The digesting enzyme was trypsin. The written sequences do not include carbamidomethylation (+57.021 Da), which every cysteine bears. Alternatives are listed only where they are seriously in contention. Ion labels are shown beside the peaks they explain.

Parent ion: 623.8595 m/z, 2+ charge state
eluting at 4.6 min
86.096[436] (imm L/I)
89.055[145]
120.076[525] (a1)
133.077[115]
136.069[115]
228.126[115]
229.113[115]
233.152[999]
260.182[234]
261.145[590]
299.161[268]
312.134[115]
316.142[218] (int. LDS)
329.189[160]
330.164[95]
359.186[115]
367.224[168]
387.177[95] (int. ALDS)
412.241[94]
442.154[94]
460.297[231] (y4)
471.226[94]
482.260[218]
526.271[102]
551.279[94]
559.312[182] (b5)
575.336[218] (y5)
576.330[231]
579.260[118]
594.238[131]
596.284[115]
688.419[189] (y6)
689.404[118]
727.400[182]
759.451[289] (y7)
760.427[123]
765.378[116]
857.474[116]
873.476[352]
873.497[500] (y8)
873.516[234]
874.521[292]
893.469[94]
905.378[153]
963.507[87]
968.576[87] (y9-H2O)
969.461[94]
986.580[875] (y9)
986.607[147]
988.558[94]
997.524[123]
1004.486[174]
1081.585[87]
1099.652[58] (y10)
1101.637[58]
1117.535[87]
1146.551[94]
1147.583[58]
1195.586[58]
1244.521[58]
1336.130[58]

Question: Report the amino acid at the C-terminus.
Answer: K (lysine).

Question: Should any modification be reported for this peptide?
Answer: Nope.

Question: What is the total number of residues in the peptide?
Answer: 11 residues in total.

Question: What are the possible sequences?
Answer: FIINALDSLLK
Probability correct: 99%